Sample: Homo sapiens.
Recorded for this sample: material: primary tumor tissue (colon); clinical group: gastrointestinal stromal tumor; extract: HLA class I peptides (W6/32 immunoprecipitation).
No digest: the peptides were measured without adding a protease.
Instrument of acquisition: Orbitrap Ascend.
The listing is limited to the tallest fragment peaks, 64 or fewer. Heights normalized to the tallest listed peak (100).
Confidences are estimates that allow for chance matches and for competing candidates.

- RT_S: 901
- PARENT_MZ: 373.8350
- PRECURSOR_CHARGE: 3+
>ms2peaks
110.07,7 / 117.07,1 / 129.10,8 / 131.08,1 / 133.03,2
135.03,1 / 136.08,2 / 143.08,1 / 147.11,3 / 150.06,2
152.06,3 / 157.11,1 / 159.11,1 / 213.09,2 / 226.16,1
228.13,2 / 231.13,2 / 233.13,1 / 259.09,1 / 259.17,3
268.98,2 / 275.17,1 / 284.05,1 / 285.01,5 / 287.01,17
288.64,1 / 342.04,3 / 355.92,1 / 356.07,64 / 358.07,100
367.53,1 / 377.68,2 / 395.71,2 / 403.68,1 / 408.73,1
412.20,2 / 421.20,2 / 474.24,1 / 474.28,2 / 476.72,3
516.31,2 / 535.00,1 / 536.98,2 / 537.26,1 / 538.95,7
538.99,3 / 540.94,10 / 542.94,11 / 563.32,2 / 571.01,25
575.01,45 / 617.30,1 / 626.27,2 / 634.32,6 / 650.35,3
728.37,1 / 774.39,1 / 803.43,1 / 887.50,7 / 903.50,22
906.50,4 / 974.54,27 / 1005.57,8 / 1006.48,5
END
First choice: KPYNNHSEM
Conf.: 90%
PTMs: none
Formula: C47H70N14O16S
Calculated monoisotopic mass: 1118.4815 Da
Precursor mass error: +1.5 ppm
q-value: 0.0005
From protein: m7GpppN-mRNA hydrolase (DCP2, Q8IU60)
Protein's organism: Homo sapiens
Precursor neutral mass: 1118.483 Da
Residues whose order the peaks leave open: K1-P2, Y3-N5
Assigned peaks: 150.06 is y(1)+; 226.16 is b(2)+; 617.30 is b(5)+; 377.68 is b(6)++; 421.20 is b(7)++; 412.20 is b(7)-H2O++; 476.72 is b(8)-H2O++; 110.07 is Imm-H; 136.08 is Imm-Y